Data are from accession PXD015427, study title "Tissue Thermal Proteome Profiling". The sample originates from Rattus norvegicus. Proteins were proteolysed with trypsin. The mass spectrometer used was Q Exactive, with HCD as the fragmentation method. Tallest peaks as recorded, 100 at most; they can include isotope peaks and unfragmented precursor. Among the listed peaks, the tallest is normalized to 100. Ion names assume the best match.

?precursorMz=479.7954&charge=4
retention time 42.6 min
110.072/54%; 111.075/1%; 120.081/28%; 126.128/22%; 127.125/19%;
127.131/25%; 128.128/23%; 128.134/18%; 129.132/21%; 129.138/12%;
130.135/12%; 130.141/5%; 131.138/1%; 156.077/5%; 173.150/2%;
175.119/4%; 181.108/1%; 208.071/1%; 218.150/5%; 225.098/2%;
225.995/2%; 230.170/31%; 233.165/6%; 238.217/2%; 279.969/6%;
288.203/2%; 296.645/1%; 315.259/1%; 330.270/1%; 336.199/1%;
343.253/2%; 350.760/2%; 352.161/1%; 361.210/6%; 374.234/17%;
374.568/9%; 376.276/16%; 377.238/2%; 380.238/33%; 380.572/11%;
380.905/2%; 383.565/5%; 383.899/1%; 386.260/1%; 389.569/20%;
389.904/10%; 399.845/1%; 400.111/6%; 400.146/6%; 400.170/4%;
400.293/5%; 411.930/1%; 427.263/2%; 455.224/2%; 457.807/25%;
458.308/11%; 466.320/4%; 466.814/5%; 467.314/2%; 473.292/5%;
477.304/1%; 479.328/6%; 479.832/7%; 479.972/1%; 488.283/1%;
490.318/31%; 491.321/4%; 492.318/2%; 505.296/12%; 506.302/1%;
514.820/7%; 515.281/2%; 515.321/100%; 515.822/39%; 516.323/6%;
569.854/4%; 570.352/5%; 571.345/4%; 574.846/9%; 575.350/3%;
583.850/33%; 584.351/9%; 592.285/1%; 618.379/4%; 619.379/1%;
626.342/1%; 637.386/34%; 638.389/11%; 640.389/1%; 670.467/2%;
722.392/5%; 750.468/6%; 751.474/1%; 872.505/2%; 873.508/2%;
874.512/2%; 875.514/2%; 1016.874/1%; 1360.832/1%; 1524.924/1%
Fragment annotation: 110.072: Imm-H, 111.075: Imm-H isotope, 120.081: Imm-F, 126.128: reporter, 127.125: reporter, 127.131: reporter, 128.128: reporter, 128.134: reporter, 129.132: reporter, 129.138: reporter, 130.135: reporter, 130.141: reporter, 131.138: reporter, 230.170: tag ion, 315.259: a1, 343.253: b1, 350.760: b2++, 376.276: y1, 389.569: b6+++, 389.904: b6+++ isotope, 400.293: b3++, 427.263: b7+++, 457.807: b4++, 458.308: b4++ isotope, 473.292: y2-NH3, 490.318: y2, 491.321: y2 isotope, 515.321: b5++, 515.822: b5++ isotope, 516.323: b5++ 2nd isotope, 574.846: b6-H2O++, 575.350: b6-H2O++ isotope, 583.850: b6++, 584.351: b6++ isotope, 619.379: y3-H2O, 637.386: y3, 638.389: y3 isotope, 640.389: b7++, 750.468: y4, 751.474: y4 isotope
Rank 1: [TMT6plex]-IK[TMT6plex]VDN[Deamidated]HLFNK[TMT6plex] [firm, 98%]
Formula: C80[13C]12H149N18[15N]3O22 | Calculated monoisotopic mass: 1915.1500 Da | Precursor error: +1.3 ppm | Bonds covered: 9 of 9 | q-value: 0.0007 | Neutral mass: 1915.152 Da | Order not shown by the fragments: none